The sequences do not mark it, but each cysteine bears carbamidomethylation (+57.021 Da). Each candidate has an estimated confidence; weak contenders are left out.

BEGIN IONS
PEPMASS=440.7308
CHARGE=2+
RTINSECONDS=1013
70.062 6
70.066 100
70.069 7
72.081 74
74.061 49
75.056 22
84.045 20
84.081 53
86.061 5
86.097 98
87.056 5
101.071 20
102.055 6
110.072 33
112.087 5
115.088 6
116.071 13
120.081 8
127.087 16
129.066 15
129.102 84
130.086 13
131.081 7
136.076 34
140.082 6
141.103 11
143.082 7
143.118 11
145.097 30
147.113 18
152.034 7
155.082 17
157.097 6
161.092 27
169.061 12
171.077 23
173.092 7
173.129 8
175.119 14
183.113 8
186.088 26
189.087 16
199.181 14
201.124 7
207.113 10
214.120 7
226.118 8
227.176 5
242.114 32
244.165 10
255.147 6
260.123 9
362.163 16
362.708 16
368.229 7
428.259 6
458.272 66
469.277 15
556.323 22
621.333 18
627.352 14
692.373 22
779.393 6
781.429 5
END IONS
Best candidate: TSAYPSVR - near certain
Modified residues: none
Molecular formula: C38H61N11O13
Calculated mass: 879.4450 Da
Matched intensity: 39%
Protein match: Cytidylate kinase (cmk, B0MJ42)
Taxon: Anaerostipes caccae
Measured neutral mass: 879.447 Da
Assignments: 175.119 (y1 +R), 458.272 (y4 +PSV), 621.333 (y5 +Y), 692.373 (y6 +A), 779.393 (y7 +S), 189.087 (b2 +TS), 260.123 (b3 +A), 171.077 (b2-H2O), 242.114 (b3-H2O), 74.061 (a1), 161.092 (a2), 70.066 (immonium P), 72.081 (immonium V), 112.087 (immonium R-NH3), 136.076 (immonium Y)

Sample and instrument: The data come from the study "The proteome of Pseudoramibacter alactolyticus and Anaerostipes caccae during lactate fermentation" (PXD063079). Species listed for the study: Anaerostipes caccae and Pseudoramibacter alactolyticus. Sample details: material: cells; time: mid-exponential phase. Digestion of the proteins employed trypsin. The peptide ions were fragmented by HCD; the mass spectrometer was Q Exactive.